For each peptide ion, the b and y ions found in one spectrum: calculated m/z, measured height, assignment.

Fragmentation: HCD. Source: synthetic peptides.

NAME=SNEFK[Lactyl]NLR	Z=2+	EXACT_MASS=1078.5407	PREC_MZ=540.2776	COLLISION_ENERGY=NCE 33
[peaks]
ion 175.119: 26 y1
ion 202.082: 53 b2
ion 288.203: 16 y2
ion 301.685: 3 y4^2
ion 331.125: 19 b3
ion 375.219: 6 y5^2
ion 402.246: 53 y3
ion 478.193: 2 b4
ion 602.362: 88 y4
ion 678.309: 1 b5
ion 749.430: 100 y5
ion 878.473: 80 y6
ion 992.516: 3 y7
$$$$

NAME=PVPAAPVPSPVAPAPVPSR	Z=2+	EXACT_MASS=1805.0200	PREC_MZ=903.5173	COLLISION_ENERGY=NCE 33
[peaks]
ion 175.119: 4 y1
ion 197.128: 23 b2
ion 294.181: 6 b3
ion 359.204: 6 y3
ion 365.218: 11 b4
ion 436.255: 35 b5
ion 495.790: 9 y10^2
ion 533.308: 3 b6
ion 539.306: 1 y11^2
ion 555.325: 4 y5
ion 587.833: 13 y12^2
ion 626.362: 1 y6
ion 632.377: 3 b7
ion 637.367: 1 y13^2
ion 685.893: 3 y14^2
ion 721.412: 4 y15^2
ion 723.415: 22 y7
ion 794.452: 8 y8
ion 805.457: 7 y17^2
ion 816.461: 3 b9
ion 854.991: 1 y18^2
ion 893.520: 2 y9
ion 990.573: 17 y10
ion 1012.583: 1 b11
ion 1077.605: 6 y11
ion 1083.620: 1 b12
ion 1174.658: 100 y12
ion 1251.710: 1 b14
ion 1273.726: 7 y13
ion 1370.779: 86 y14
ion 1441.816: 10 y15
ion 1512.853: 4 y16
ion 1609.906: 10 y17
$$$$

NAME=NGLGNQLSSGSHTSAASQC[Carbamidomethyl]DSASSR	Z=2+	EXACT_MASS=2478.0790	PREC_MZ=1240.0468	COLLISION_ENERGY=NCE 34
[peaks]
ion 175.119: 28 y1
ion 507.252: 100 y5
ion 782.310: 42 y7
ion 891.869: 25 y18^2
ion 997.400: 37 y9
ion 1068.438: 37 y10
ion 1069.462: 45 y21^2
ion 1226.507: 78 y12
ion 1327.554: 66 y13
ion 1608.667: 32 y16
ion 1695.699: 35 y17
$$$$

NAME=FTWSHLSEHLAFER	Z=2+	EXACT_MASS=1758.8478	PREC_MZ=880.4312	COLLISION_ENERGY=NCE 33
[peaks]
ion 175.119: 28 y1
ion 249.123: 9 b2
ion 304.162: 11 y2
ion 451.230: 12 y3
ion 522.267: 17 y4
ion 551.288: 5 y9^2
ion 619.817: 22 y10^2
ion 635.351: 11 y5
ion 659.294: 7 b5
ion 663.333: 21 y11^2
ion 756.373: 23 y12^2
ion 772.410: 20 y6
ion 806.897: 9 y13^2
ion 859.410: 6 b7
ion 901.453: 14 y7
ion 988.485: 100 y8
ion 1101.569: 70 y9
ion 1238.628: 34 y10
ion 1325.660: 30 y11
ion 1511.739: 10 y12
$$$$

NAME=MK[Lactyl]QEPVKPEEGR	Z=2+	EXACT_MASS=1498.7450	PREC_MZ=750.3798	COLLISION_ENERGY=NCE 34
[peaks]
ion 175.119: 3 y1
ion 232.140: 13 y2
ion 332.164: 39 b2
ion 358.190: 1 y6^2
ion 361.183: 7 y3
ion 407.725: 1 y7^2
ion 456.251: 7 y8^2
ion 460.222: 20 b3
ion 490.226: 2 y4
ion 520.772: 2 y9^2
ion 584.801: 6 y10^2
ion 587.278: 45 y5
ion 589.265: 13 b4
ion 684.859: 12 y11^2
ion 715.373: 14 y6
ion 785.386: 2 b6
ion 814.442: 4 y7
ion 911.495: 100 y8
ion 913.481: 1 b7
ion 1040.537: 27 y9
ion 1139.577: 2 b9
ion 1168.596: 31 y10
ion 1268.619: 3 b10
ion 1325.641: 1 b11
ion 1368.712: 2 y11
$$$$

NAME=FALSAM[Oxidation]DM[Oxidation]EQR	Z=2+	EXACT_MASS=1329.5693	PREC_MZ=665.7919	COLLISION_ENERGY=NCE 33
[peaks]
ion 175.119: 38 y1
ion 219.113: 100 b2
ion 303.178: 15 y2
ion 332.197: 11 b3
ion 419.229: 5 b4
ion 421.163: 13 y6^2
ion 432.220: 11 y3
ion 456.681: 11 y7^2
ion 500.197: 12 y8^2
ion 556.739: 7 y9^2
ion 579.255: 14 y4
ion 592.258: 7 y10^2
ion 694.282: 27 y5
ion 841.318: 27 y6
ion 912.355: 33 y7
ion 999.387: 70 y8
ion 1112.471: 22 y9
ion 1183.508: 5 y10
$$$$

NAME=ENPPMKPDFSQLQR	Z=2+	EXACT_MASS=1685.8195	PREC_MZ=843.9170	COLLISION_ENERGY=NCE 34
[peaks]
ion 175.119: 28 y1
ion 244.093: 21 b2
ion 303.178: 4 y2
ion 341.146: 3 b3
ion 559.801: 5 y9^2
ion 673.848: 8 y11^2
ion 722.374: 100 y12^2
ion 778.421: 13 y6
ion 893.448: 5 y7
ion 990.500: 84 y8
ion 1118.595: 12 y9
ion 1249.636: 10 y10
ion 1346.688: 28 y11
ion 1443.741: 5 y12
$$$$

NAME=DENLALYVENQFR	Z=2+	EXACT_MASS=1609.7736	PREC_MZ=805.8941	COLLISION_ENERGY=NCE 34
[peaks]
ion 175.119: 93 y1
ion 245.077: 77 b2
ion 322.187: 26 y2
ion 359.120: 100 b3
ion 450.246: 6 y3
ion 472.204: 31 b4
ion 543.241: 17 b5
ion 564.289: 34 y4
ion 656.325: 10 b6
ion 693.331: 30 y5
ion 792.400: 50 y6
ion 955.463: 91 y7
ion 1047.499: 5 b9
ion 1068.547: 53 y8
ion 1139.584: 47 y9
ion 1252.668: 11 y10
$$$$

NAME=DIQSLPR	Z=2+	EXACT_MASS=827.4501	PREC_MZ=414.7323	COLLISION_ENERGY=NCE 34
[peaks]
ion 175.119: 22 y1
ion 229.118: 12 b2
ion 236.648: 1 y4^2
ion 272.172: 47 y2
ion 357.177: 3 b3
ion 385.256: 12 y3
ion 444.209: 1 b4
ion 472.288: 77 y4
ion 600.346: 100 y5
$$$$